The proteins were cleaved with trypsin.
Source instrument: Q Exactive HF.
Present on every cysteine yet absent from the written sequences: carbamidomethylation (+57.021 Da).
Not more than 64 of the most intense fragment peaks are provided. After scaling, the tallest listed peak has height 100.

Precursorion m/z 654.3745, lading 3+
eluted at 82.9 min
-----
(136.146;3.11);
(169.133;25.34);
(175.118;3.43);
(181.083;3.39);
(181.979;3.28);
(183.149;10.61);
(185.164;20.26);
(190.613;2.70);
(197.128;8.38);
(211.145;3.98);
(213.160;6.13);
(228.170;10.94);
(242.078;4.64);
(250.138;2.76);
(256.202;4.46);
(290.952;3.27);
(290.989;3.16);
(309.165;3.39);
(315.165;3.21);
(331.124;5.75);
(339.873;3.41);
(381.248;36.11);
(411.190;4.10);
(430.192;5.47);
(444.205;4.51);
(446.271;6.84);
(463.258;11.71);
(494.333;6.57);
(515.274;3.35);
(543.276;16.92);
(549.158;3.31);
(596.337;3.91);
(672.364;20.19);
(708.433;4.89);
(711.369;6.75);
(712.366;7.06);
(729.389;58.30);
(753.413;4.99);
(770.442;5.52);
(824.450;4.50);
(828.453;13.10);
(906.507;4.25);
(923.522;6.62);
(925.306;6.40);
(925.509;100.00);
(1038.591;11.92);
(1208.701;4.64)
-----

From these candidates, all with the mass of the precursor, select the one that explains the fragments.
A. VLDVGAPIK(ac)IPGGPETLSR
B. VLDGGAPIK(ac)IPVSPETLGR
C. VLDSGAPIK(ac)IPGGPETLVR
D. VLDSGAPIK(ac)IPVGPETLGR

Candidate D. How many b and y ions match? 2 for A, 4 for B, 10 for C and 13 for D.

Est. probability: 0.99
Interpreted peaks:
m/z 169.133: internal PV-CO
m/z 175.118: y1
m/z 183.149: internal PI-CO
m/z 185.164: a2
m/z 197.128: internal PV
m/z 211.145: internal PI
m/z 213.160: b2
m/z 331.124: internal DSGA
m/z 381.248: internal PIK(ac)
m/z 446.271: y4
m/z 463.258: y9^2
m/z 494.333: internal PIK(ac)I
m/z 543.276: b6
m/z 596.337: y11-NH3^2
m/z 672.364: y6
m/z 711.369: y7-H2O
m/z 712.366: y7-NH3
m/z 729.389: y7
m/z 753.413: b8
m/z 828.453: y8
m/z 923.522: b9
m/z 925.509: y9
m/z 1038.591: y10
m/z 1208.701: y11